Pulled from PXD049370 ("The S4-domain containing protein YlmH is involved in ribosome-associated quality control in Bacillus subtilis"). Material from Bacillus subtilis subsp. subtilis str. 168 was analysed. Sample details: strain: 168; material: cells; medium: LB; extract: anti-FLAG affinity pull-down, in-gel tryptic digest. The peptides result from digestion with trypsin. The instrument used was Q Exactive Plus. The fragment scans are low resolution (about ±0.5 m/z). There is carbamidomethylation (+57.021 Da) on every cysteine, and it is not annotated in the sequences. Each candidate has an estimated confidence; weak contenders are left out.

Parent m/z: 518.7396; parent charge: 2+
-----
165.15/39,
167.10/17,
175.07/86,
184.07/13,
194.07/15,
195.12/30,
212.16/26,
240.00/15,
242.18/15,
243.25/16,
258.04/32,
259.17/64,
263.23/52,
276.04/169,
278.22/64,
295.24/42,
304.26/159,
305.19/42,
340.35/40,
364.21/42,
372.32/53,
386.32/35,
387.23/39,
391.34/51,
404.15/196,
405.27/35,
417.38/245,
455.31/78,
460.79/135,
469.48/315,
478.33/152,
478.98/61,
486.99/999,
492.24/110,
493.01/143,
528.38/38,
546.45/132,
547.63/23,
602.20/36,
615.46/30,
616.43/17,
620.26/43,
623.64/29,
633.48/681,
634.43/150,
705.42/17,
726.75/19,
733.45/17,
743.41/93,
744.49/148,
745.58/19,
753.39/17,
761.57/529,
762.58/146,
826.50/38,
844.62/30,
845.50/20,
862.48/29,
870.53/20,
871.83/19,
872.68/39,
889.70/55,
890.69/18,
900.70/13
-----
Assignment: M(ox)QQSELER
Probability: 0.99
Runners-up: none
Chemical formula: C40H69N13O17S; Error: -0.8 ppm; Share of listed intensity explained: 53%; Backbone bonds with an ion: 7 of 7; Protein: Ribonuclease Y (rny, O31774); Taxon: Bacillus subtilis
Assigned peaks:
mz,ion
175.07,y1
259.17,b2-NH3
276.04,b2
304.26,y2
386.32,b3-H2O
387.23,b3-NH3
404.15,b3
405.27,b3 isotope
417.38,y3
528.38,y4-H2O
546.45,y4
547.63,y4 isotope
602.20,b5-H2O
615.46,y5-H2O
620.26,b5
633.48,y5
634.43,y5 isotope
743.41,y6-H2O
744.49,y6-NH3
745.58,y6-NH3 isotope
761.57,y6
762.58,y6 isotope
862.48,b7
889.70,y7
890.69,y7 isotope